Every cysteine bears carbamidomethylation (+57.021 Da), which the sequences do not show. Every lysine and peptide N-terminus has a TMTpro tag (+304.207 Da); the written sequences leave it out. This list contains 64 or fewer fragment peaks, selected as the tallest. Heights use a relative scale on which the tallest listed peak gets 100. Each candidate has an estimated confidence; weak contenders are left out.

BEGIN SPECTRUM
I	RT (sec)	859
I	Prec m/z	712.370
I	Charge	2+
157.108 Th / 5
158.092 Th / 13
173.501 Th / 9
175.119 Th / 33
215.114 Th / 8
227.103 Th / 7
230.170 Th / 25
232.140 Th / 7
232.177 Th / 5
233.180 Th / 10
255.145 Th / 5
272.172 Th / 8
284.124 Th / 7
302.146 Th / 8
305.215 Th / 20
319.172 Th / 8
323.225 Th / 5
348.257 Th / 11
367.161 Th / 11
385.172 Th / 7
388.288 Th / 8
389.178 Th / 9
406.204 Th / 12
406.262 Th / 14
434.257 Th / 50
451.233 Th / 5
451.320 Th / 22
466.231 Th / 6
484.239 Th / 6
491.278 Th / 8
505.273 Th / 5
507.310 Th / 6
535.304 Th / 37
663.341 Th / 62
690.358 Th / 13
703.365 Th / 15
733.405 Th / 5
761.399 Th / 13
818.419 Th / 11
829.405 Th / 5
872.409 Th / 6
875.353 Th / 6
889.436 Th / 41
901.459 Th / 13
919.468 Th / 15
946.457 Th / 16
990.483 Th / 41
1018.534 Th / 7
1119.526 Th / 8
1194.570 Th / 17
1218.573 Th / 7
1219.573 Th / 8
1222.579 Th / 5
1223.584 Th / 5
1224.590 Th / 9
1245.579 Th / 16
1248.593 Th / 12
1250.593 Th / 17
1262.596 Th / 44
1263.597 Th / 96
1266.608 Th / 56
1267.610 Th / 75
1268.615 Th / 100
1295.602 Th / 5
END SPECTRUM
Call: ETPEGTVSSGR, secure, 99%
Modifications: only the fixed ones | Elemental formula: C52[13C]7H99N15[15N]2O23 | Theoretical neutral mass: 1422.7275 Da | Explained intensity: 42% | Backbone bonds with an ion: 9 of 10 | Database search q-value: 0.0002 | Protein match: Unconventional myosin-IXa (Myo9a, Q9Z1N3) | Residues: 2592-2602 | Neutral mass: 1422.725 Da | Stretches of unproven order: P3-E4
Annotation: {"175.119": "y1 +R", "232.140": "y2 +G", "319.172": "y3 +S", "406.204": "y4 +S", "505.273": "y5 +V", "663.341": "y7 +GT", "889.436": "y9 +PE", "990.483": "y10 +T", "434.257": "b1 +E", "535.304": "b2 +T", "761.399": "b4 +PE", "818.419": "b5 +G", "919.468": "b6 +T", "1018.534": "b7 +V", "157.108": "y1-H2O", "158.092": "y1-NH3", "215.114": "y2-NH3", "302.146": "y3-NH3", "389.178": "y4-NH3", "872.409": "y9-NH3", "901.459": "b6-H2O", "406.262": "a1", "507.310": "a2", "733.405": "a4", "703.365": "precursor-H2O²⁺", "284.124": "internal PEG", "385.172": "internal TPEG", "484.239": "internal PEGTV", "305.215": "whole tag"}

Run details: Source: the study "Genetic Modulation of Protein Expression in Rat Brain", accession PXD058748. Species: Rattus norvegicus. Experimental condition: material: whole brain. Digest: trypsin. Instrument used: Orbitrap Fusion. Fragmentation used: HCD.